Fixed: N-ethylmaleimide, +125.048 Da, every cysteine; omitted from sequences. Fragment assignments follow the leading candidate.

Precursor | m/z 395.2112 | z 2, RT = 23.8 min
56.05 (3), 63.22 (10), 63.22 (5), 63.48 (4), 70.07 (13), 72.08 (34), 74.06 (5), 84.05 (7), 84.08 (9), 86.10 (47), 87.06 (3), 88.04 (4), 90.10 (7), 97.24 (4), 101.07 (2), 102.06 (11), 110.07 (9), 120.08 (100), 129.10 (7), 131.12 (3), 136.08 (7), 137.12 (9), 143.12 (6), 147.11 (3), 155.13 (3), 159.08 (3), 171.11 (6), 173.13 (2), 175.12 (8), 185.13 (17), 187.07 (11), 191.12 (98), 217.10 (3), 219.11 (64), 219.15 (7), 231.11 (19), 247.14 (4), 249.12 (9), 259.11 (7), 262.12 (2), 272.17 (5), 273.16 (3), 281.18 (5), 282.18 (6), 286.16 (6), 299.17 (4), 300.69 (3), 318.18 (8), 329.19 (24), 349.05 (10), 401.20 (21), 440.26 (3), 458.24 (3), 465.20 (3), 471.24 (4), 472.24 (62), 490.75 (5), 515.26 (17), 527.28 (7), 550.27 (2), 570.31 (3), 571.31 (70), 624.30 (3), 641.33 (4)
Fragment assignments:
mz,ion
72.08,V immonium
84.05,E-H2O immonium
102.06,E immonium
120.08,F immonium
143.12,int. VA-CO
159.08,int. AS
171.11,int. VA
185.13,y1
191.12,a2
219.11,b2
219.15,int. FV-CO
247.14,int. FV
286.16,y5++
318.18,b3
401.20,y3
458.24,b5-H2O
472.24,y4
571.31,y5
Candidates: {"AFVASER(+10)": "90%"}
Modified residues: a heavy SILAC label on R7
Matched intensity: 62%
Backbone bonds with an ion: 4 of 6
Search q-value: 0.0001

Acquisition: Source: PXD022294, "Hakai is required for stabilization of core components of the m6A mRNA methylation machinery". Species of origin: Drosophila melanogaster. Sample details: strain: S2R+; material: cells; silac mix: Hakai knockdown (heavy) vs lacZ control knockdown (light), forward. Cleavage enzyme: trypsin. The fragmentation method was HCD, and the measurements were made on Q Exactive Plus.